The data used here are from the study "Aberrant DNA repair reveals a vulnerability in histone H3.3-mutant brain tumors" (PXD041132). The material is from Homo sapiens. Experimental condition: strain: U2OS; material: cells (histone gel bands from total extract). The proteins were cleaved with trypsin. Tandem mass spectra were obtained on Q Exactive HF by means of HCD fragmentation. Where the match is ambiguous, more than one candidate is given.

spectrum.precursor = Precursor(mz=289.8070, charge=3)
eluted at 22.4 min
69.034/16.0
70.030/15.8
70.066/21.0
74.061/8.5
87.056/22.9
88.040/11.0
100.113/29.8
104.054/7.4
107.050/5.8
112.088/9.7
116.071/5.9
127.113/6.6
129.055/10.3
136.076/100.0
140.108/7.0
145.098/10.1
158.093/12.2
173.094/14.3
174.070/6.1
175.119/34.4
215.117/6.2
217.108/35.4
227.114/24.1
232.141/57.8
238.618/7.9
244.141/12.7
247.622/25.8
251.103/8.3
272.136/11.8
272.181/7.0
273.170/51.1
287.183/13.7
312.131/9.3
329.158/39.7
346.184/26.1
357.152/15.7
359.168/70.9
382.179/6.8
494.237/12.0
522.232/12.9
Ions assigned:
  175.119 y1
  232.141 y2
  346.184 y3
  244.141 b2
  359.168 b3
  522.232 b4
  158.093 y1-NH3
  215.117 y2-NH3
  329.158 y3-NH3
  382.179 y6-NH3^2
  227.114 b2-NH3
  494.237 a4
  272.136 int. RD
  87.056 Imm-N
  88.040 Imm-D
  112.088 Imm-R-NH3
  136.076 Imm-Y
Hits: {"SRDYNGR": "99%"}
Chemical formula: C34H54N14O13; Monoisotopic mass: 866.3995 Da; Bonds covered: 5 of 6; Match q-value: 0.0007; Source protein: RNA-binding protein 3 (RBM3, P98179); Location: 132-138; Observed mass: 866.399 Da; Order taken from the database: S1-R2